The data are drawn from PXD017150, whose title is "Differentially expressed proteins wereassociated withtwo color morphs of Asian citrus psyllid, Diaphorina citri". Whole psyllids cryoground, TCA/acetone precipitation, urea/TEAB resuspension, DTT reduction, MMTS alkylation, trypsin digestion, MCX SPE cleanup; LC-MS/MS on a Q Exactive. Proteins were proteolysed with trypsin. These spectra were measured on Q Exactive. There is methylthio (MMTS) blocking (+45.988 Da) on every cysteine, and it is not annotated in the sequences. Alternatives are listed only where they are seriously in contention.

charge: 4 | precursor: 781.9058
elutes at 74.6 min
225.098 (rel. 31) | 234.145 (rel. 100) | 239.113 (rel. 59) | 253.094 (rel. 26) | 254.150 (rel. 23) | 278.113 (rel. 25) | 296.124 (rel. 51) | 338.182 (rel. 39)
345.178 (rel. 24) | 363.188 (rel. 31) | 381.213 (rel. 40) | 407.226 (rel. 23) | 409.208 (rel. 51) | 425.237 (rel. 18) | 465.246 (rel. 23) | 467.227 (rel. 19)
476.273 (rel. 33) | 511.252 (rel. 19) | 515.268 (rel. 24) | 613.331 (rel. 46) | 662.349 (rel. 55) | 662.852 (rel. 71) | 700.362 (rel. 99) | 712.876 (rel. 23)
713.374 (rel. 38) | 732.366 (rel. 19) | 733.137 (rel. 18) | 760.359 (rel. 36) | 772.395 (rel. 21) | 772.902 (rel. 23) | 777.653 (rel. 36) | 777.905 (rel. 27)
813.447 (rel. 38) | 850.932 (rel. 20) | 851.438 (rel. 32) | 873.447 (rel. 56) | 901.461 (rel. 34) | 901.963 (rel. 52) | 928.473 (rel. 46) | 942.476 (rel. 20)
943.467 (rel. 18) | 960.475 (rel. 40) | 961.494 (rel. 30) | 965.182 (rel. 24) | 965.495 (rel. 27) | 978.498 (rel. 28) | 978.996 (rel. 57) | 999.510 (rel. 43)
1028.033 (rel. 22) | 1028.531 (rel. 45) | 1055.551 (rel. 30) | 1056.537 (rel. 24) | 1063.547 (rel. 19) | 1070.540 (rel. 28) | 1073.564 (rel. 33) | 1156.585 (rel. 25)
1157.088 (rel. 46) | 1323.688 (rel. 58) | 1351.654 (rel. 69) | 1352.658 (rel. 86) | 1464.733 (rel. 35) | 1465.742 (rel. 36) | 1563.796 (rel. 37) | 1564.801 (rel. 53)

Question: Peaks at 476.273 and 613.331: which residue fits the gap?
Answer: Difference 137.058, in line with histidine (H) (residue mass 137.059).

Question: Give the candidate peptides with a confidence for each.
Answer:
1) (-17.03)-QSPLVDHLSLYDIVHTPGVAADLSHIESK: 99%

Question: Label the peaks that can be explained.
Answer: {"int. SH": 225.098, "y2": 234.145, "int. HT": 239.113, "int. DH": 253.094, "int. PGV": 254.150, "b3-18": 278.113, "b3": 296.124, "int. HLS": 338.182, "y3-18": 345.178, "y3": 363.188, "a4": 381.213, "y7^2": 407.226, "b4": 409.208, "int. PLVD": 425.237, "int. LVDH": 465.246, "int. SHIE": 467.227, "y4": 476.273, "int. PGVAAD": 511.252, "y5": 613.331, "y13^2": 662.349, "y13^2 13C": 662.852, "y6": 700.362, "y14^2": 712.876, "y14^2 13C": 713.374, "a7": 732.366, "b7": 760.359, "y15-18^2": 772.395, "y15-18^2 13C": 772.902, "prec-17^4": 777.653, "prec-17^4 13C": 777.905, "y7": 813.447, "b15^2": 850.932, "b15^2 13C": 851.438, "b8": 873.447, "b16^2": 901.461, "b16^2 13C": 901.963, "y8": 928.473, "b9-18": 942.476, "b9": 960.475, "b18^2": 978.498, "b18^2 13C": 978.996, "y9": 999.510, "b19^2": 1028.033, "b19^2 13C": 1028.531, "b10-18": 1055.551, "b10-17": 1056.537, "b20^2": 1063.547, "y10": 1070.540, "b10": 1073.564, "b22^2": 1156.585, "b22^2 13C": 1157.088, "y13": 1323.688, "b12": 1351.654, "b12 13C": 1352.658, "b13": 1464.733, "b13 13C": 1465.742, "b14": 1563.796, "b14 13C": 1564.801}

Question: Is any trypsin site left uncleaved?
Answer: No.